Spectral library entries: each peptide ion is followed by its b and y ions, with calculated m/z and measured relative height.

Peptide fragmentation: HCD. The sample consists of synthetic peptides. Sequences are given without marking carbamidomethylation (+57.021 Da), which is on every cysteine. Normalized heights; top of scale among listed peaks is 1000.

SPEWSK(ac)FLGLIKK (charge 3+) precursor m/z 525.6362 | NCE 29
147.1128 -- 110 "y1"
185.0921 -- 233 "b2"
275.2078 -- 178 "y2"
279.7023 -- 110 "y5²⁺"
314.1347 -- 123 "b3"
336.2444 -- 164 "y6²⁺"
379.1794 -- 68 "b6²⁺"
388.2918 -- 137 "y3"
409.7786 -- 96 "y7²⁺"
452.7136 -- 27 "b7²⁺"
494.8313 -- 82 "y8²⁺"
500.2140 -- 96 "b4"
501.3759 -- 110 "y4"
537.7664 -- 27 "b9²⁺"
538.3474 -- 288 "y9²⁺"
558.3973 -- 1000 "y5"
587.2460 -- 41 "b5"
631.3870 -- 534 "y10²⁺"
671.4814 -- 384 "y6"
695.9083 -- 685 "y11²⁺"
744.4347 -- 260 "y12²⁺"
757.3515 -- 288 "b6"
818.5499 -- 288 "y7"
904.4199 -- 260 "b7"
988.6553 -- 41 "y8"
1074.5255 -- 41 "b9"
1075.6874 -- 82 "y9"
1187.6095 -- 14 "b10"

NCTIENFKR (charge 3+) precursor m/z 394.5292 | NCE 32
152.1106 -- 10 "y2²⁺"
175.1190 -- 490 "y1"
225.6448 -- 100 "y3²⁺"
275.0808 -- 100 "b2"
282.6663 -- 170 "y4²⁺"
303.2139 -- 260 "y2"
347.1876 -- 500 "y5²⁺"
376.1285 -- 10 "b3"
403.7296 -- 410 "y6²⁺"
450.2823 -- 280 "y3"
454.2534 -- 100 "y7²⁺"
534.2687 -- 20 "y8²⁺"
564.3253 -- 570 "y4"
693.3679 -- 1000 "y5"
806.4519 -- 160 "y6"
907.4996 -- 30 "y7"

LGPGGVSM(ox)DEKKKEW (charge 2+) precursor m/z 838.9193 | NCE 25
325.1870 -- 30 "b4"
334.1397 -- 40 "y2"
382.2085 -- 40 "b5"
462.2347 -- 200 "y3"
481.2769 -- 170 "b6"
568.3090 -- 20 "b7"
590.3297 -- 110 "y4"
608.3055 -- 30 "b12²⁺"
648.3187 -- 20 "y10²⁺"
672.3530 -- 470 "b13²⁺"
676.8294 -- 50 "y11²⁺"
715.3444 -- 20 "b8"
718.4246 -- 80 "y5"
736.8743 -- 870 "b14²⁺"
753.8665 -- 1000 "y13²⁺"
782.3772 -- 390 "y14²⁺"
847.4672 -- 90 "y6"
959.4139 -- 50 "b10"
962.4942 -- 30 "y7"
1087.5088 -- 50 "b11"
1109.5295 -- 30 "y8"
1196.5616 -- 130 "y9"
1215.6038 -- 80 "b12"
1295.6300 -- 20 "y10"
1343.6987 -- 40 "b13"
1352.6515 -- 20 "y11"
1409.6730 -- 20 "y12"

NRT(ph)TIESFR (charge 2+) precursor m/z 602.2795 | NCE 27
175.1190 -- 470 "y1"
271.1513 -- 300 "b2"
322.1874 -- 180 "y2"
409.2194 -- 760 "y3"
452.1653 -- 460 "b3"
538.2620 -- 410 "y4"
651.3461 -- 260 "y5"
666.2971 -- 210 "b5"
752.3937 -- 1000 "y6"
795.3397 -- 560 "b6"
933.4077 -- 150 "y7"
1029.4401 -- 110 "b8"

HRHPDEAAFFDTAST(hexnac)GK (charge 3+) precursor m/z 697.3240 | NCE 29
147.1128 -- 80 "y1"
204.1343 -- 140 "y2"
294.1673 -- 340 "b2"
322.1566 -- 320 "b5²⁺"
386.6779 -- 240 "b6²⁺"
422.1964 -- 620 "b7²⁺"
431.2262 -- 260 "b3"
457.7150 -- 1000 "b8²⁺"
531.2492 -- 530 "b9²⁺"
604.7834 -- 190 "b10²⁺"
624.2932 -- 60 "y10²⁺"
643.3059 -- 330 "b5"
662.2969 -- 270 "b11²⁺"
666.3304 -- 40 "y5"
712.8207 -- 90 "b12²⁺"
748.3393 -- 120 "b13²⁺"
772.3485 -- 120 "b6"
791.8553 -- 120 "b14²⁺"
843.3856 -- 150 "b7"
882.4051 -- 80 "y7"
914.4227 -- 390 "b8"
1029.4735 -- 40 "y8"
1061.4912 -- 170 "b9"
1208.5596 -- 70 "b10"
1323.5865 -- 260 "b11"
1495.6713 -- 110 "b13"

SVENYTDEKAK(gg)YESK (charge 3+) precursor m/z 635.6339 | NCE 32
147.1128 -- 250 "y1"
187.1077 -- 400 "b2"
234.1448 -- 290 "y2"
363.1874 -- 110 "y3"
526.2507 -- 220 "y4"
548.7853 -- 190 "y8²⁺"
656.8226 -- 360 "y10²⁺"
738.3542 -- 400 "y11²⁺"
768.3887 -- 170 "y5"
795.3757 -- 290 "y12²⁺"
839.4258 -- 210 "y6"
859.8970 -- 1000 "y13²⁺"
967.5207 -- 120 "y7"
1211.5902 -- 120 "y9"

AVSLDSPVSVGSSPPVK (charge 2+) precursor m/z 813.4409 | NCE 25
147.1128 -- 60 "y1"
171.1128 -- 190 "b2"
258.1448 -- 260 "b3"
343.2340 -- 110 "y3"
371.2289 -- 60 "b4"
440.2867 -- 530 "y4"
486.2558 -- 210 "b5"
527.3188 -- 110 "y5"
570.8166 -- 90 "y12²⁺"
573.2878 -- 210 "b6"
614.3508 -- 60 "y6"
628.3301 -- 20 "y13²⁺"
670.3406 -- 30 "b7"
671.3723 -- 590 "y7"
684.8721 -- 60 "y14²⁺"
728.3881 -- 220 "y15²⁺"
769.4091 -- 80 "b8"
770.4407 -- 140 "y8"
777.9223 -- 20 "y16²⁺"
856.4411 -- 40 "b9"
857.4727 -- 340 "y9"
955.5095 -- 50 "b10"
956.5411 -- 80 "y10"
1012.5309 -- 20 "b11"
1053.5939 -- 1000 "y11"
1099.5630 -- 10 "b12"
1140.6259 -- 450 "y12"
1186.5950 -- 50 "b13"
1255.6528 -- 480 "y13"
1368.7369 -- 70 "y14"
1455.7689 -- 120 "y15"
1479.7689 -- 10 "b16"

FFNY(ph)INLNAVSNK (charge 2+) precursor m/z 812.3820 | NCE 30
147.1128 -- 170 "y1"
261.1557 -- 250 "y2"
295.1441 -- 430 "b2"
348.1878 -- 1000 "y3"
409.1870 -- 350 "b3"
447.2562 -- 400 "y4"
518.2933 -- 370 "y5"
632.3362 -- 580 "y6"
652.2167 -- 670 "b4"
665.3135 -- 50 "y11²⁺"
738.8478 -- 50 "y12²⁺"
745.4203 -- 280 "y7"
765.3008 -- 110 "b5"
859.4632 -- 920 "y8"
879.3437 -- 80 "b6"
972.5472 -- 630 "y9"
992.4277 -- 70 "b7"
1177.5078 -- 50 "b9"
1215.5769 -- 250 "y10"
1329.6199 -- 330 "y11"

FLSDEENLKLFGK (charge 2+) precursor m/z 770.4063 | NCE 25
147.1128 -- 60 "y1"
204.1343 -- 290 "y2"
261.1598 -- 410 "b2"
348.1918 -- 90 "b3"
351.2027 -- 260 "y3"
463.2187 -- 80 "b4"
464.2867 -- 210 "y4"
539.3006 -- 60 "y9²⁺"
592.2613 -- 40 "b5"
592.3817 -- 140 "y5"
596.8140 -- 80 "y10²⁺"
640.3301 -- 1000 "y11²⁺"
696.8721 -- 280 "y12²⁺"
705.4658 -- 50 "y6"
721.3039 -- 40 "b6"
819.5087 -- 110 "y7"
835.3469 -- 40 "b7"
948.4309 -- 80 "b8"
948.5513 -- 150 "y8"
1076.5259 -- 70 "b9"
1077.5939 -- 120 "y9"
1189.6100 -- 130 "b10"
1192.6208 -- 130 "y10"
1279.6528 -- 680 "y11"
1336.6783 -- 130 "b11"
1392.7369 -- 10 "y12"
1393.6998 -- 30 "b12"

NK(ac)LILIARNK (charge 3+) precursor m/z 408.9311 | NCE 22
147.1128 -- 10 "y1"
244.6506 -- 20 "y4²⁺"
285.1557 -- 320 "b2"
301.1927 -- 60 "y5²⁺"
357.7347 -- 170 "y6²⁺"
398.2398 -- 90 "b3"
414.2767 -- 370 "y7²⁺"
417.2568 -- 20 "y3"
470.8188 -- 1000 "y8²⁺"
488.2939 -- 200 "y4"
511.3239 -- 100 "b4"
555.8715 -- 270 "y9²⁺"
601.3780 -- 150 "y5"
624.4079 -- 70 "b5"
714.4621 -- 140 "y6"
827.5461 -- 20 "y7"

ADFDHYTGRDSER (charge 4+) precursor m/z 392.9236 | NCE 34
175.1190 -- 340 "y1"
187.0713 -- 80 "b2"
304.1616 -- 30 "y2"
331.6645 -- 20 "y5²⁺"
360.1752 -- 80 "y6²⁺"
374.1758 -- 450 "y9³⁺"
391.1936 -- 240 "y3"
410.6990 -- 350 "y7²⁺"
412.5182 -- 120 "y10³⁺"
461.5410 -- 60 "y11³⁺"
492.2307 -- 1000 "y8²⁺"
499.8833 -- 60 "y12³⁺"
506.2205 -- 120 "y4"
560.7601 -- 720 "y9²⁺"
618.2736 -- 360 "y10²⁺"
691.8078 -- 20 "y11²⁺"

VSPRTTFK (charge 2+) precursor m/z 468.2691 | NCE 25
147.1128 -- 300 "y1"
187.1077 -- 410 "b2"
294.1812 -- 100 "y2"
375.2189 -- 1000 "y6²⁺"
395.2289 -- 10 "y3"
418.7349 -- 460 "y7²⁺"
440.2616 -- 20 "b4"
496.2766 -- 20 "y4"
642.3569 -- 130 "b6"
652.3777 -- 20 "y5"
749.4304 -- 730 "y6"
789.4254 -- 370 "b7"
836.4625 -- 160 "y7"

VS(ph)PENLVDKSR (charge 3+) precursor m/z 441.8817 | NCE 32
175.1190 -- 150 "y1"
195.6266 -- 10 "y3²⁺"
253.1401 -- 30 "y4²⁺"
262.1510 -- 150 "y2"
267.0740 -- 150 "b2"
302.6743 -- 50 "y5²⁺"
359.2163 -- 50 "y6²⁺"
390.2459 -- 600 "y3"
416.2378 -- 180 "y7²⁺"
480.7591 -- 210 "y8²⁺"
505.2729 -- 1000 "y4"
529.2855 -- 400 "y9²⁺"
604.3413 -- 880 "y5"
607.2123 -- 30 "b5"
717.4254 -- 340 "y6"
831.4683 -- 750 "y7"
960.5109 -- 390 "y8"